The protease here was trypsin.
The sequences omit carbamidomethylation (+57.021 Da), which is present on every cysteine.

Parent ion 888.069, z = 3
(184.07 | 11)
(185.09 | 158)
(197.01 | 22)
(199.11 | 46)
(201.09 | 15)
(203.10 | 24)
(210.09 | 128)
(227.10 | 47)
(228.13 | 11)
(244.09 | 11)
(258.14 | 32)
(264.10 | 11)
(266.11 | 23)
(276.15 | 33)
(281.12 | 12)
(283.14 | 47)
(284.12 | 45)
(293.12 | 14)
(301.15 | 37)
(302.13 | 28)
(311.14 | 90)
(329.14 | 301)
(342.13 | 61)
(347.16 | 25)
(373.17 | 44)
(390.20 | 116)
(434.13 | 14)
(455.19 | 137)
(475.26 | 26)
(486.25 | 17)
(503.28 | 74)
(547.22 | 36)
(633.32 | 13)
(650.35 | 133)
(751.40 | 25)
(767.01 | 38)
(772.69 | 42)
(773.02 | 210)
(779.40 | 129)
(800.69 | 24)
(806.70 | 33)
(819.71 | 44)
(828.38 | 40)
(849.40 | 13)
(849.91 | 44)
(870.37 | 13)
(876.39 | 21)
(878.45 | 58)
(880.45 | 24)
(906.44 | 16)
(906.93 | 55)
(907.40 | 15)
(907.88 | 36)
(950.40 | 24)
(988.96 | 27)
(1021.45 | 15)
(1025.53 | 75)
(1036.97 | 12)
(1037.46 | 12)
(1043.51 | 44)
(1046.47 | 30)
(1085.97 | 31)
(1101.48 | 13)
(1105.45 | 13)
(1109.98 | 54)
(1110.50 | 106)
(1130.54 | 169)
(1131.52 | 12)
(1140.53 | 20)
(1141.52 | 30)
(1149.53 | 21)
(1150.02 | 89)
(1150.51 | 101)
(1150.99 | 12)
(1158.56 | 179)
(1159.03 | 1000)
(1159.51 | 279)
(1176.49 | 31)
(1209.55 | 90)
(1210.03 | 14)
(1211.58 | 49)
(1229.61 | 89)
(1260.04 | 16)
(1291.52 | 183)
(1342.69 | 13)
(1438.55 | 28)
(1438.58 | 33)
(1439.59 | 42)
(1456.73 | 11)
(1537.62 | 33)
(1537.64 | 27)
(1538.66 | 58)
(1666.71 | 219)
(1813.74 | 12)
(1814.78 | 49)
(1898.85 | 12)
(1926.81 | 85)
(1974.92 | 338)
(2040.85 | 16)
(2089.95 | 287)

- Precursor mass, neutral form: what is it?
  2661.185 Da = 3 × (m/z − 1.00728).

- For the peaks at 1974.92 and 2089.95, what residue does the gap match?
  Observed 115.03, residue mass 115.03, matched to aspartate (D).

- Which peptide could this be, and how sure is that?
    GSTTPEDYNGGRSEADFVEFLNEK (prob. 0.99)

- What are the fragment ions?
  258.14: y2-H2O
276.15: y2
329.14: b4-H2O
342.13: PED internal
347.16: b4
373.17: y3-NH3
390.20: y3
486.25: y4-NH3
503.28: y4
633.32: y5-NH3
650.35: y5
779.40: y6
849.40: y15^2
878.45: y7
906.44: y16^2
1025.53: y8
1036.97: y18-NH3^2
1101.48: y19-NH3^2
1109.98: y19^2
1149.53: y20-H2O^2
1150.02: y20-NH3^2
1211.58: y10
1974.92: y17
2089.95: y18
Further peaks fit a co-eluting peptide: DGM[Oxidation]NLVSYEYIATQR, 2+, precursor 888.42. Ions: b4 434.13, y4 475.26, b5 547.22, y7 880.45, y9 1130.54, y10 1229.61, y12 1456.73